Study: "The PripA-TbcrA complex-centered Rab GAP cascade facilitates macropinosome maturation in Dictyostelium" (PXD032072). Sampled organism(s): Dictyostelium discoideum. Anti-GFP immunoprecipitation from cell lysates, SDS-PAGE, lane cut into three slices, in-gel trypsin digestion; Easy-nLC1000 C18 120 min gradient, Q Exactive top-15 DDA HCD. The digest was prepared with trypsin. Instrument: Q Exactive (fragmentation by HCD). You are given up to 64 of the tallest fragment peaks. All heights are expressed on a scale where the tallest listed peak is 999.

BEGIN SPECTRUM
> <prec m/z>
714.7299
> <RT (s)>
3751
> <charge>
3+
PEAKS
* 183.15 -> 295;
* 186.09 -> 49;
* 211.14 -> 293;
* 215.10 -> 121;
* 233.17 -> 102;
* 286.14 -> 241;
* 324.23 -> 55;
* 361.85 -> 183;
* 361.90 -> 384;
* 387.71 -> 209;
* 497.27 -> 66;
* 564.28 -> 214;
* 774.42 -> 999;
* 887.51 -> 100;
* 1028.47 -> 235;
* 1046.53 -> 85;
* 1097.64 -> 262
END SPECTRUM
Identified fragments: y5 (564.28) | y7 (774.42) | y7^2 (387.71) | y8 (887.51) | y10 (1097.64) | a2 (233.17) | internal-PI-28 (183.15) | internal-QG (186.09) | internal-PI (211.14) | internal-PII (324.23) | internal-PISAQ (497.27)
Assignment: FIQGTIAENAPIIPISAQMK 0.60